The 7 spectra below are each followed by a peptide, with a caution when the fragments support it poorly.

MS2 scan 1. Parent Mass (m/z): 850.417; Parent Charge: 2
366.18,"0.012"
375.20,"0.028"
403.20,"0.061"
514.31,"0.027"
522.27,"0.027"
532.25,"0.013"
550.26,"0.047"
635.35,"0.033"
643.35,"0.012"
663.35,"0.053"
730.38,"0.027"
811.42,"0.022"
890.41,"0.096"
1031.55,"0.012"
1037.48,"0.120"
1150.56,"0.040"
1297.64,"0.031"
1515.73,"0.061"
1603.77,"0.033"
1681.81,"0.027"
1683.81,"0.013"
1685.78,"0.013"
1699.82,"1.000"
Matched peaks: int. AFF at 366.18, a4 at 375.20, b4 at 403.20, y4 at 514.31, a5 at 522.27, b5-H2O at 532.25, b5 at 550.26, a6 at 635.35, y5 at 643.35, b6 at 663.35, y6 at 730.38, y7 at 890.41, y8 at 1037.48, y9 at 1150.56, y10 at 1297.64, y12 at 1515.73, p at 1699.82
Likeliest peptide: PSAFFLFC[Carbamidomethyl]SENRPK (firm)

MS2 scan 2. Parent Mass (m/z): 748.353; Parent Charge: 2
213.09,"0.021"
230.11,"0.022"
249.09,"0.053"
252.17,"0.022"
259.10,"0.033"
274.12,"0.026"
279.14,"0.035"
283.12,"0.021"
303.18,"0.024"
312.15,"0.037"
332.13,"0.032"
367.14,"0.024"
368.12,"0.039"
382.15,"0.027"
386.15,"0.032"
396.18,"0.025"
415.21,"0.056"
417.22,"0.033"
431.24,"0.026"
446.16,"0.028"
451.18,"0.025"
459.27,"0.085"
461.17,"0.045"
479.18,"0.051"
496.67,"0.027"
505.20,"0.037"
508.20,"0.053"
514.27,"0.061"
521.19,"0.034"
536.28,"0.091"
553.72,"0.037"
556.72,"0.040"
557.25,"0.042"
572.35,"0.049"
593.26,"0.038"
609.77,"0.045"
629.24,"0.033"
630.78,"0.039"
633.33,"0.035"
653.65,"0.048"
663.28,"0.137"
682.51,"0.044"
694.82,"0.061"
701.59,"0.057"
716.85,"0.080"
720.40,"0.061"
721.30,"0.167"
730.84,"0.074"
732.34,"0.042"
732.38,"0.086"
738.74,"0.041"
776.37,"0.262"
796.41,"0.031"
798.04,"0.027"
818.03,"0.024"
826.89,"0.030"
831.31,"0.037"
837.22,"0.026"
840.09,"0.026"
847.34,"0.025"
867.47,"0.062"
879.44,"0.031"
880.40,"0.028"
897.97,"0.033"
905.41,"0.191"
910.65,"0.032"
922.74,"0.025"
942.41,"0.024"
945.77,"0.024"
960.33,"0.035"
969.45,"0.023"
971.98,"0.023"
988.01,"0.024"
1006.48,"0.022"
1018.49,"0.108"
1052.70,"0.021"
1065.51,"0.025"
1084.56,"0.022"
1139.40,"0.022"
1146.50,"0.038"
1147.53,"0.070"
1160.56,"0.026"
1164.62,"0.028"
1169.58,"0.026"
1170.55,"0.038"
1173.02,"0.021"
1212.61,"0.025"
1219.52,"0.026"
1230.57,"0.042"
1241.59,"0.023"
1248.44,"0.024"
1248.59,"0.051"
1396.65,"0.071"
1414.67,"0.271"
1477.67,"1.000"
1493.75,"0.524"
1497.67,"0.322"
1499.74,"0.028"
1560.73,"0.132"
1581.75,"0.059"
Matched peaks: y4 at 536.28, b10-NH3++ at 609.77, b5 at 629.24, y6 at 720.40, b7 at 847.34, y7 at 867.47, b8-H2O at 942.41, y10 at 1230.57
Likeliest peptide: QHM[Oxidation]TDFAIQFNK (tentative)

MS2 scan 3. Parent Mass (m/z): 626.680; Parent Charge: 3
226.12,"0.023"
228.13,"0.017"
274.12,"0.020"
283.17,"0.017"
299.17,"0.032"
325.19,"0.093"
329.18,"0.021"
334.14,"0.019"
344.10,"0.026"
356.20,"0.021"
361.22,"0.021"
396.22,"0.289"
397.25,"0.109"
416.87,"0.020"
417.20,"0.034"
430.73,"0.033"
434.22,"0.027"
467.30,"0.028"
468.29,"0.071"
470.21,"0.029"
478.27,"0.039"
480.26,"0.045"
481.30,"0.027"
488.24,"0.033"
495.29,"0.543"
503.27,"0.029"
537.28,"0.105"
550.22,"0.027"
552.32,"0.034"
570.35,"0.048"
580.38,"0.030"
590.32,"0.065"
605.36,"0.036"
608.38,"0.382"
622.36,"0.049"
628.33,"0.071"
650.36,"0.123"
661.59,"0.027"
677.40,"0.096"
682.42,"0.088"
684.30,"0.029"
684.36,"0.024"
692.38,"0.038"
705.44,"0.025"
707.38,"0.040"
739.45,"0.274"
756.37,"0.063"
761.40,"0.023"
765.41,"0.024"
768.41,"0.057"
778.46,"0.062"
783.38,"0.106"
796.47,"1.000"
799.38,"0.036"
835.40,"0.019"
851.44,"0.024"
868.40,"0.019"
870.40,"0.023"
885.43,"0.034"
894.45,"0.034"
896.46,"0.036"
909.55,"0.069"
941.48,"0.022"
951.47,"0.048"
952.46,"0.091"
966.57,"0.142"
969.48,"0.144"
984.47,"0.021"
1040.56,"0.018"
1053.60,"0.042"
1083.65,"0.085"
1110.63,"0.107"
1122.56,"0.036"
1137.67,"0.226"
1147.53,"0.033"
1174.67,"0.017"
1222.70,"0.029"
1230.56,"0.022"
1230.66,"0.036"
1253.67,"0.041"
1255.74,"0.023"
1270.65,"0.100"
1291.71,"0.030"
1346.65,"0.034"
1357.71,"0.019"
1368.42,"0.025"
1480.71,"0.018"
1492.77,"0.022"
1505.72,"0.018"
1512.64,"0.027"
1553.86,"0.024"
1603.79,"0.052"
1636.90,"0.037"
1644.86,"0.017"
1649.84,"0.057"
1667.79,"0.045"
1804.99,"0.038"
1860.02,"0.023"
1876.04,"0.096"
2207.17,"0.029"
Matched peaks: b2 at 226.12, int. QV at 228.13, int. IC[Carbamidomethyl] at 274.12, int. QVA at 299.17, b3 at 325.19, int. GGLT at 329.18, y7-H2O++ at 361.22, b4 at 396.22, y3 at 397.25, a5 at 467.30, y4 at 468.29, b5-NH3 at 478.27, b5 at 495.29, y5-NH3 at 552.32, a6 at 580.38, b6 at 608.38, y6 at 682.42, y14++ at 692.38, y7 at 739.45, b7 at 768.41, y8-H2O at 778.46, y8 at 796.47, b9-H2O at 894.45, y9 at 909.55, a10 at 941.48, b10-H2O at 951.47, b10-NH3 at 952.46, y10 at 966.57, b10 at 969.48, y11 at 1053.60, y12 at 1110.63, b12-NH3 at 1122.56, y13 at 1270.65, y16 at 1553.86
Likeliest peptide: PQVAVIC[Carbamidomethyl]GSGLGGLTAHLK (firm)

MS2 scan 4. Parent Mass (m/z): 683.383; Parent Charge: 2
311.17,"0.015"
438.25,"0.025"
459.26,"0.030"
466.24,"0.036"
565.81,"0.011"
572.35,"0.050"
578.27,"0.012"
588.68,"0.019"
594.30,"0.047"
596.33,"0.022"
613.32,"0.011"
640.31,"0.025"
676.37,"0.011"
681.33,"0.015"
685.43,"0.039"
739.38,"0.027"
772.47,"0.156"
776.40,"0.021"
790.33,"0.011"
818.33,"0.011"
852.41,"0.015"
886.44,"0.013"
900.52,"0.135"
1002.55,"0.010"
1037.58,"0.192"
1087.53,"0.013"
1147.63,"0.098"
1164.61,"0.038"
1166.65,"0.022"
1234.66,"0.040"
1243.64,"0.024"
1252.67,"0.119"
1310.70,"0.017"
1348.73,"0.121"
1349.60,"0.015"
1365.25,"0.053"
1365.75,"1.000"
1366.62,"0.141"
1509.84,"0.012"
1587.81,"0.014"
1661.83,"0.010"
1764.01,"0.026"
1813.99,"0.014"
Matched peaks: b3-H2O at 311.17, a4 at 438.25, y4 at 459.26, b4 at 466.24, y5 at 572.35, b5 at 594.30, b11++ at 596.33, b6 at 681.33, y6 at 685.43, y7 at 772.47, b7-H2O at 776.40, y8 at 900.52, y9 at 1037.58, y10-H2O at 1147.63, y11-H2O at 1234.66, y11 at 1252.67, p at 1365.75
Likeliest peptide: ISQHQSLLGNIR (firm)

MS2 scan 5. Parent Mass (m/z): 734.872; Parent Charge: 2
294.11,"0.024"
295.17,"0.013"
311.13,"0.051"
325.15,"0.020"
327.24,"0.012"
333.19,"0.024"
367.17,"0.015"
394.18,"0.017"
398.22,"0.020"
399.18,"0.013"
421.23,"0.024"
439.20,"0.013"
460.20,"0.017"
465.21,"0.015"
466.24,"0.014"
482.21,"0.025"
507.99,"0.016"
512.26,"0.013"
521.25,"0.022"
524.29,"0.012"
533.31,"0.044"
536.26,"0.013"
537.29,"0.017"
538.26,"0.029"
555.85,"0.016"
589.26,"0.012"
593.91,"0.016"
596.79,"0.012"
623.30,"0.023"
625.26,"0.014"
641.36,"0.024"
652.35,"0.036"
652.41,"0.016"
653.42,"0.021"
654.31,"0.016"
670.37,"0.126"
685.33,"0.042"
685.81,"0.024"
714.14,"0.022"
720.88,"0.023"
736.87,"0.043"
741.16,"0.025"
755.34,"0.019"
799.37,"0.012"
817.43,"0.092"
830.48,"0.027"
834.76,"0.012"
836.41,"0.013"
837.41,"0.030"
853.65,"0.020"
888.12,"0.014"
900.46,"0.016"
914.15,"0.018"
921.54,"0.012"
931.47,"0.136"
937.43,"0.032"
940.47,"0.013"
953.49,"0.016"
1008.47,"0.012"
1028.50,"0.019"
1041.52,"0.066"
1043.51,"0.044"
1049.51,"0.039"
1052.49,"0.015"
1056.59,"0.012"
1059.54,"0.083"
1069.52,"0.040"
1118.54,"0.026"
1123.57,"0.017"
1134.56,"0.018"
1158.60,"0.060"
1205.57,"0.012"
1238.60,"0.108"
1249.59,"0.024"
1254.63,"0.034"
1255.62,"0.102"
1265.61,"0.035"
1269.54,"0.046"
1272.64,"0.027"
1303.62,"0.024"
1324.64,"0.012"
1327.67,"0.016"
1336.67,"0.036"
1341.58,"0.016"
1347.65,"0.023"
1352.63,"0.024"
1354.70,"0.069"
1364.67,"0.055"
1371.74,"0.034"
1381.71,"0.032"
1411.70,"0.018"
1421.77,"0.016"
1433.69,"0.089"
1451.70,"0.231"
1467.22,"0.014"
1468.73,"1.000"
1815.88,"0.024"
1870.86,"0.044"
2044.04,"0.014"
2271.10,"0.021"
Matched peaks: b3-NH3 at 294.11, b3 at 311.13, int. N[Ammonia-loss]VQ at 325.15, y2 at 333.19, int. FHI at 398.22, int. NFH at 399.18, b8-NH3++ at 460.20, y7++ at 466.24, y4 at 533.31, b5 at 538.26, y5-H2O at 652.35, y5 at 670.37, b7 at 799.37, y6 at 817.43, y7 at 931.47, y8-H2O at 1041.52, b9 at 1049.51, y8 at 1059.54, b10-H2O at 1118.54, y9 at 1158.60, y10-NH3 at 1238.60, y10 at 1255.62, y11-H2O at 1336.67, y11 at 1354.70, p at 1468.73
Likeliest peptide: NVN[Ammonia-loss]VQNFHISWK (tentative); or N[Ammonia-loss]VNVQNFHISWK (speculative)
The doubt is over which residue is modified.

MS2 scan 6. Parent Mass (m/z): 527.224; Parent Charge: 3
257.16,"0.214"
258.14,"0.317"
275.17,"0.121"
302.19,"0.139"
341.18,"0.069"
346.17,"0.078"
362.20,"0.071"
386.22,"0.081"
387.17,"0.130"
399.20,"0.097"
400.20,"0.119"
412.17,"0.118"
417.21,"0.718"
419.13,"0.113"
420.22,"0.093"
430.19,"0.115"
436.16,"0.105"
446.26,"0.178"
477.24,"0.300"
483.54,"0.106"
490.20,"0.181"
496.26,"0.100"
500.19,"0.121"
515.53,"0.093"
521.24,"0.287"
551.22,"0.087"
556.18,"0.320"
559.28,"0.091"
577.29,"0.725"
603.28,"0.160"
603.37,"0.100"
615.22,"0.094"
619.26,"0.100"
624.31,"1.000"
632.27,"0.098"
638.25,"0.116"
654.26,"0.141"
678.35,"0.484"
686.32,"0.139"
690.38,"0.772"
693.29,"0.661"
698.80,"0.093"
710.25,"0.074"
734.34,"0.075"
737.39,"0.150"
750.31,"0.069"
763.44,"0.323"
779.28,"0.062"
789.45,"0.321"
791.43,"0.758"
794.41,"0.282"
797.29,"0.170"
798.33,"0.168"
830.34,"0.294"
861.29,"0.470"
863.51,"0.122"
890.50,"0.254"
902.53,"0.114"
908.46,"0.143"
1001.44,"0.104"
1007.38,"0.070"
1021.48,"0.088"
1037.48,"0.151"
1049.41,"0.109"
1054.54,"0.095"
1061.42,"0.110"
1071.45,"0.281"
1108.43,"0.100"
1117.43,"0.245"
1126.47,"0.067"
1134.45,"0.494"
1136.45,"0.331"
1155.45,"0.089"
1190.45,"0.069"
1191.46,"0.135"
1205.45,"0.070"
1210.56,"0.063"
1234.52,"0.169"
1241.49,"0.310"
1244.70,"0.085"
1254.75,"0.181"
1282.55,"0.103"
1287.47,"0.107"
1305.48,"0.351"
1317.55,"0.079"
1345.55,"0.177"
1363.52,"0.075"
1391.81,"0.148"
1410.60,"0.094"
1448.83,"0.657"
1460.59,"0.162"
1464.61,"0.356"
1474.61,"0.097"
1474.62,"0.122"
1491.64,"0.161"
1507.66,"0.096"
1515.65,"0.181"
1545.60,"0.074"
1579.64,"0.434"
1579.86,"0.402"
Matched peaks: y2-H2O at 257.16, y2-NH3 at 258.14, y2 at 275.17, y4 at 521.24, b6 at 603.28, b7-CH4SO at 686.32, y6 at 693.29, b7 at 750.31, y7 at 830.34, y10 at 1117.43, b11 at 1190.45, b12-CH4SO at 1241.49, b12-H2O at 1287.47, b12 at 1305.48, y12 at 1317.55, y13 at 1464.61, p at 1579.64
Likeliest peptide: DFTVS[Dehydrated]AM[Oxidation]HGDMDQK (tentative); or DFT[Dehydrated]VSAM[Oxidation]HGDMDQK (speculative); or D[Dehydrated]FTVSAM[Oxidation]HGDMDQK (speculative)
The doubt is over which residue is modified.

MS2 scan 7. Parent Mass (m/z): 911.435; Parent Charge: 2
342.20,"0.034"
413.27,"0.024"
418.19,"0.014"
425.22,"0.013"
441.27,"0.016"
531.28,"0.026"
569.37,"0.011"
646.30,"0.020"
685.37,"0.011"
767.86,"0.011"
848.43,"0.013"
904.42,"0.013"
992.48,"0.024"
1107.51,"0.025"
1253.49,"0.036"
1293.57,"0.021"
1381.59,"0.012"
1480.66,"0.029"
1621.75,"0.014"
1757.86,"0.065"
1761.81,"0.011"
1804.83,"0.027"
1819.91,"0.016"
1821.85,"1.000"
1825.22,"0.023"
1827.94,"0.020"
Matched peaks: b3 at 342.20, a4 at 413.27, b4 at 441.27, b5 at 569.37, y10 at 1253.49, y11 at 1381.59, y12 at 1480.66, p at 1821.85
Likeliest peptide: LLDVKPWDDETDM[Oxidation]TK (tentative)

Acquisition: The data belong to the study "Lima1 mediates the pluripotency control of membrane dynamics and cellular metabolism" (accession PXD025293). The material is from Mus musculus. The protease used was trypsin. Acquired on timsTOF Pro. Fragment peaks have been charge-reduced to 1+ wherever their charge could be determined.